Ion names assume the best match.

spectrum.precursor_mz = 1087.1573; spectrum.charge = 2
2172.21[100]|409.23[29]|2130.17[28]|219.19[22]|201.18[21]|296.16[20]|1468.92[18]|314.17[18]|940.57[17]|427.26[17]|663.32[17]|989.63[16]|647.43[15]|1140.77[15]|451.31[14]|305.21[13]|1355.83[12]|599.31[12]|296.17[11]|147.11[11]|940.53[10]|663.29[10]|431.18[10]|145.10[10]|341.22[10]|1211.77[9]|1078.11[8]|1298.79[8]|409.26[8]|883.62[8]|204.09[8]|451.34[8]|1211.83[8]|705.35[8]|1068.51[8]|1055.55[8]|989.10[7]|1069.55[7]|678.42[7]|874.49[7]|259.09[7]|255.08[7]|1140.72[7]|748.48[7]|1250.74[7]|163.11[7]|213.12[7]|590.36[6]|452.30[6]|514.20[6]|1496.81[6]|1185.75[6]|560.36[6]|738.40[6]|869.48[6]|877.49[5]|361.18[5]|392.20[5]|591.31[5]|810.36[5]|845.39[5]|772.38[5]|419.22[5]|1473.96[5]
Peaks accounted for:
y1 +K[iTRAQ8plex] 451.31
y2 +K[iTRAQ8plex] 883.62
y5 +SGL 1140.77
y8 +GSA 1355.83
y8^2+ 678.42
y9 +L 1468.92
b3 +[Acetyl]-AVT 314.17
b4 +L 427.26
b6 +YD 705.35
b3-H2O 296.16
Peptide: [Acetyl]-AVTLYDLGSASGLK[iTRAQ8plex]K[iTRAQ8plex]
Conf.: 99%
Lower-ranked matches: none close
PTMs: acetylation on the N-terminus, an iTRAQ 8-plex tag on K14 and an iTRAQ 8-plex tag on K15
Elemental formula: C84[13C]14H165N23[15N]2O29
Precursor mass error: +17.7 ppm
Explained intensity: 19%
Bonds covered: 7 of 14
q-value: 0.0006
Precursor neutral mass: 2172.300 Da

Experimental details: The biological source of the sample is Arachis hypogaea. The proteins underwent trypsin digestion. Source instrument: TripleTOF 5600.